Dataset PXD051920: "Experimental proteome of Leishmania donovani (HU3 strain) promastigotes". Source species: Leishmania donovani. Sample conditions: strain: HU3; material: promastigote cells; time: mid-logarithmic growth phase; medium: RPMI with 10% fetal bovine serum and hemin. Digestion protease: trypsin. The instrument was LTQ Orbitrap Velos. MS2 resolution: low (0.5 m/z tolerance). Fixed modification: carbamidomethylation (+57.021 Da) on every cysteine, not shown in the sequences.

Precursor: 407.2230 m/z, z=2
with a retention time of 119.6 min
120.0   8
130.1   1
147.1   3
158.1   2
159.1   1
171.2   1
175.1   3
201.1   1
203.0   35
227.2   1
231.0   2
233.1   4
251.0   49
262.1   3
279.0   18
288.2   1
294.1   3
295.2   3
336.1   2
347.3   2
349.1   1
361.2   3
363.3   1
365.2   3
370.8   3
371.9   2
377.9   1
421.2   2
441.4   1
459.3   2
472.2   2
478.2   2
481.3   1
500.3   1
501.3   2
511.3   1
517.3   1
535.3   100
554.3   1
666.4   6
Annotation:
| m/z | ion |
|---|---|
| 147.1 | y1+ |
| 251.0 | a2+ |
| 262.1 | b2-NH3+ |
| 279.0 | b2+ |
| 347.3 | y3-H2O+ |
| 365.2 | y3+ |
| 478.2 | y4+ |
| 535.3 | y5+ |
| 666.4 | y6+ |
Sequence: FMGIFAK
ID confidence: 0.99
Mods: none; Formula: C40H60N8O8S; Calculated monoisotopic mass: 812.4255 Da; Error: +7.3 ppm; Explained intensity: 66%; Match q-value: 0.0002; Protein's organism: Leishmania donovani; Precursor neutral mass: 812.431 Da; Order not shown by the fragments: F5-A6